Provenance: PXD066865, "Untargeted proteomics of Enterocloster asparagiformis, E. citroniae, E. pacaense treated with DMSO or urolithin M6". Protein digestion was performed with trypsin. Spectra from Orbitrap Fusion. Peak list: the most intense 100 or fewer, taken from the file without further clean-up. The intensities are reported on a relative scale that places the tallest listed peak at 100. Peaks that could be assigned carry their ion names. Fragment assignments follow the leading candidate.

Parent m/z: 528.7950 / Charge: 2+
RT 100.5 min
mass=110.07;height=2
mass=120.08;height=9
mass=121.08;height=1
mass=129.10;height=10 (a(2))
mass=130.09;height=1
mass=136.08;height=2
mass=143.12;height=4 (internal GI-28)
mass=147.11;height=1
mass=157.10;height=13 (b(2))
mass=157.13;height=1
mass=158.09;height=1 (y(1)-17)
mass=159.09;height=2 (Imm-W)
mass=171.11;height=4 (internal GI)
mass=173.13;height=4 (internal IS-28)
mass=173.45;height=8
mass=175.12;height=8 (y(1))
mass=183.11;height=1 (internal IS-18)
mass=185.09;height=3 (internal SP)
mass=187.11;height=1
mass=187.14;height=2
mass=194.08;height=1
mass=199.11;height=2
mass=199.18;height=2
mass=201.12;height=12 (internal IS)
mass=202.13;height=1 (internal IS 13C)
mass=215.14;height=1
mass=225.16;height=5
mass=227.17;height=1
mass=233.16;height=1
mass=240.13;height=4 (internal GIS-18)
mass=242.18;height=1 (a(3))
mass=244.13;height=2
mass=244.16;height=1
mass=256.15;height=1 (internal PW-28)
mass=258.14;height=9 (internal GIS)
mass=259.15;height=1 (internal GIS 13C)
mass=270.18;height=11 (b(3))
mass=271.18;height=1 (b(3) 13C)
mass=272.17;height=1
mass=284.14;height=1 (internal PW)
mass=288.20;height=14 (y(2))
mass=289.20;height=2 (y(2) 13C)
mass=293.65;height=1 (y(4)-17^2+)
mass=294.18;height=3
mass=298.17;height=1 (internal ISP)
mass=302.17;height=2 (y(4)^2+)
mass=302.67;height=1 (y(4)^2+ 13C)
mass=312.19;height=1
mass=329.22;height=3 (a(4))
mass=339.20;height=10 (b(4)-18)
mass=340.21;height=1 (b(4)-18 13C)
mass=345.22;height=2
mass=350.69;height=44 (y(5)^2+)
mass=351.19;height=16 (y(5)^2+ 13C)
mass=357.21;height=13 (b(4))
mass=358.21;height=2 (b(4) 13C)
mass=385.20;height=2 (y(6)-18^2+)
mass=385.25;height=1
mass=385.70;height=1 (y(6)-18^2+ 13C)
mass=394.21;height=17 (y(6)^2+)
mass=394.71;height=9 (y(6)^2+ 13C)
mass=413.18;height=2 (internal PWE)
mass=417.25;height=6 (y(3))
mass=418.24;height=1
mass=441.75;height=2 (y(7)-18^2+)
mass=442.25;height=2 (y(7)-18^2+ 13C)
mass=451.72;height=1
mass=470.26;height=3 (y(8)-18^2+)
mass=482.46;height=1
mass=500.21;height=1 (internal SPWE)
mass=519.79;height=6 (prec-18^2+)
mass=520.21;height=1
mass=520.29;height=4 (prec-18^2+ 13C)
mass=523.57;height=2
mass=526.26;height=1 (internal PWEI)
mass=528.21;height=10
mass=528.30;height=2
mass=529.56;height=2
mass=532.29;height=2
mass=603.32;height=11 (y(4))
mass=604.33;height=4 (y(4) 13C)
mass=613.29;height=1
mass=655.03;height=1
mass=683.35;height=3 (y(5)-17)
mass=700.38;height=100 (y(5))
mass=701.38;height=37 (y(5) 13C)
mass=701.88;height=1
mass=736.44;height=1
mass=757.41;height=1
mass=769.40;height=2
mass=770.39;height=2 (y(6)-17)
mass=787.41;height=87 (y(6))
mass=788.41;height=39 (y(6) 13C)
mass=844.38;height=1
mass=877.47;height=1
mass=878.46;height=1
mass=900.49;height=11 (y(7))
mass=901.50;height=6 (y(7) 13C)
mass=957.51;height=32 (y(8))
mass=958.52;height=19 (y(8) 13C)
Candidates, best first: {"VGISPWEIR": "99%"}
Modified residues: none
Elemental formula: C49H77N13O13
Calculated monoisotopic mass: 1055.5764 Da
Precursor error: -0.9 ppm
Explained intensity: 88%
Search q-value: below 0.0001
Precursor neutral mass: 1055.575 Da